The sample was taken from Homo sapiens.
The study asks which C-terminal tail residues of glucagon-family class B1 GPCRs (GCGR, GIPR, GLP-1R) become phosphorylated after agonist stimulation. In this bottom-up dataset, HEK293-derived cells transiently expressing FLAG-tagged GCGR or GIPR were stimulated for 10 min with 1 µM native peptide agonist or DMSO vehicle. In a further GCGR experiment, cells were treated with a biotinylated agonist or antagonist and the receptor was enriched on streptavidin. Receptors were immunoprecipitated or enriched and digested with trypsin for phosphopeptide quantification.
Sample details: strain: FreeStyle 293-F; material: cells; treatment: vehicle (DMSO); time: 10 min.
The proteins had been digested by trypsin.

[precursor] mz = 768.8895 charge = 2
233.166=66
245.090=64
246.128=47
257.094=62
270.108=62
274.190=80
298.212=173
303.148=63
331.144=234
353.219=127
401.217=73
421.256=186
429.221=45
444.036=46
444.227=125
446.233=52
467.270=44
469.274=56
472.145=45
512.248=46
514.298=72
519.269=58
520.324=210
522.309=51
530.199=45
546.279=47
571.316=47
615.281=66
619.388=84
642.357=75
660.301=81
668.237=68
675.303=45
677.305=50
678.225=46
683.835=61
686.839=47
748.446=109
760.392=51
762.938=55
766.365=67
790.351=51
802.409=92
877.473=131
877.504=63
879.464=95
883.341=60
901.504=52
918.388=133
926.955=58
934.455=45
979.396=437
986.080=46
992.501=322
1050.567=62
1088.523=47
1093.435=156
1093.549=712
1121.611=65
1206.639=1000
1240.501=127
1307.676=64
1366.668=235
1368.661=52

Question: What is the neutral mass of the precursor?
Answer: 1535.764 Da [(m/z − 1.00728) × 2].

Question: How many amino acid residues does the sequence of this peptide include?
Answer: Its length is 12 residues.

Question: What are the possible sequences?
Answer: [+57.0215]-LC[+57.0215]LTDEEVVFVR, probability 0.90

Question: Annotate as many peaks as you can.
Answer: {"y2": 274.190, "a2": 303.148, "b2": 331.144, "y3": 421.256, "b3": 444.227, "y4": 520.324, "y5": 619.388, "b5": 660.301, "y11++": 683.835, "y6": 748.446, "y7": 877.473, "b7": 918.388, "y8": 992.501, "y9": 1093.549, "y10": 1206.639, "y11": 1366.668}

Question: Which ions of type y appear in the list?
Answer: y2, y3, y4, y5, y6, y7, y8, y9, y10 and y11.

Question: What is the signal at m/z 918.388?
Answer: The signal at m/z 918.388 corresponds to b7, namely the first 7 residues (LCLTDEE), charge 1+.